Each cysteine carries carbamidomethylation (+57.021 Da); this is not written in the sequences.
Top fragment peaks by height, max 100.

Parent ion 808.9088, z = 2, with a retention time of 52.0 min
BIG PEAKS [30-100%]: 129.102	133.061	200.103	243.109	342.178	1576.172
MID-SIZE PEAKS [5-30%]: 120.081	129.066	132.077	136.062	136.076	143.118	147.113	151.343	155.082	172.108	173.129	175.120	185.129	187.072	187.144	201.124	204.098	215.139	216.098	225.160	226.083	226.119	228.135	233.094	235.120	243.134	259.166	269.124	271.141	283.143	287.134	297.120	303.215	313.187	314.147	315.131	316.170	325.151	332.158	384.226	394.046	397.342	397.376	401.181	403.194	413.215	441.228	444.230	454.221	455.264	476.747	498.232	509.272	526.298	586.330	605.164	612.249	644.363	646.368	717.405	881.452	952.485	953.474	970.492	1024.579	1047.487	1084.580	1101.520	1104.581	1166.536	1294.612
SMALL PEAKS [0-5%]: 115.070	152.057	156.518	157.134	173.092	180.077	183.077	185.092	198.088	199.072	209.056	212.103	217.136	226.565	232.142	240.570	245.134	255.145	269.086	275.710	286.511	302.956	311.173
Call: NQVLAQSGTAMLAQAN
Conf.: confident
Molecular formula: C66H113N21O24S
Error: +2.6 ppm
Cleavages seen: 9 of 15
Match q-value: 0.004
Neutral mass: 1615.803 Da
Interpreted peaks: [(133.061, "y1"), (187.072, "y2-NH3"), (204.098, "y2"), (226.083, "b2-NH3"), (243.109, "b2"), (269.124, "int AQS-H2O"), (271.141, "int AQA"), (287.134, "int AQS"), (313.187, "int LAQ"), (314.147, "y3-H2O"), (315.131, "y3-NH3"), (316.170, "int AML"), (325.151, "b3-NH3"), (332.158, "y3"), (342.178, "b3"), (384.226, "int LAQA"), (403.194, "y4"), (444.230, "int MLAQ"), (455.264, "b4"), (509.272, "b5-NH3"), (526.298, "b5"), (881.452, "b9-H2O"), (952.485, "b10-H2O"), (953.474, "b10-NH3"), (970.492, "b10")]

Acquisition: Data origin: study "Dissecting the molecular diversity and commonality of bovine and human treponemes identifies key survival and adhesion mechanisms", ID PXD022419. Sample details: organism: Treponema phagedenis; material: cell pellet. Peptides were generated by digestion with trypsin. What were the spectra measured on? Q Exactive.